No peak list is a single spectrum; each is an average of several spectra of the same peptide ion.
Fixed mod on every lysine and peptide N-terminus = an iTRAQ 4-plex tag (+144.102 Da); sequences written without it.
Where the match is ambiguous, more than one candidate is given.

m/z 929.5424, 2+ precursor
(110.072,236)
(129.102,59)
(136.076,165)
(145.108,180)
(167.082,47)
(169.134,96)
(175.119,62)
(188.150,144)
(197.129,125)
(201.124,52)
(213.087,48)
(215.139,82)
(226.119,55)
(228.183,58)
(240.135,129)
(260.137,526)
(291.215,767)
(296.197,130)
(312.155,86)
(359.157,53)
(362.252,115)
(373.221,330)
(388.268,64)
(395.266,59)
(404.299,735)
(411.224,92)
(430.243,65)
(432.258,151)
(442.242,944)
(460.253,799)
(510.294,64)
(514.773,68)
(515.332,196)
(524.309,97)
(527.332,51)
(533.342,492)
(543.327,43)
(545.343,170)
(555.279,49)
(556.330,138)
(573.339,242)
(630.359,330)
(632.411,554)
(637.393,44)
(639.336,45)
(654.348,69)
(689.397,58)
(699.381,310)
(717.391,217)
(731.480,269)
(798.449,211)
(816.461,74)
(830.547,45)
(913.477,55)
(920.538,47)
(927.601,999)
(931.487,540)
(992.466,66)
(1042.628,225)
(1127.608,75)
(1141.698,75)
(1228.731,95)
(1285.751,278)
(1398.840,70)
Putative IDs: {"DLSIGSVDPVVVELK": "almost certain, 99%"}
PTMs: only the fixed ones
Formula: C78[13C]6H144N18[15N]2O26
Calculated mass: 1857.0703 Da
Explained intensity: 85%
Backbone bonds with an ion: 14 of 14
Taxon: Plasmodium falciparum
Marked peaks: 145.108 (tag ion); 169.134 (internal-PV-CO); 197.129 (internal-PV); 201.124 (internal-LS); 213.087 (internal-DP); 260.137 (b1); 291.215 (y1); 296.197 (internal-PVV); 312.155 (internal-VDP); 359.157 (internal-GSVD); 373.221 (b2); 395.266 (internal-PVVV); 404.299 (y2); 411.224 (internal-VDPV); 432.258 (a3); 442.242 (b3-H2O); 460.253 (b3); 515.332 (y3-H2O); 524.309 (internal-PVVVE); 533.342 (y3); 545.343 (a4); 573.339 (b4); 630.359 (b5); 632.411 (y4); 637.393 (internal-PVVVEL); 689.397 (a6); 699.381 (b6-H2O); 717.391 (b6); 731.480 (y5); 798.449 (b7-H2O); 816.461 (b7); 830.547 (y6); 913.477 (b8-H2O); 920.538 (parent-H2O^2+); 927.601 (y7); 931.487 (b8); 1042.628 (y8); 1127.608 (b10); 1141.698 (y9); 1228.731 (y10); 1285.751 (y11); 1398.840 (y12)

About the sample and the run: The sample is from Plasmodium falciparum. Ion dissociation was performed by HCD.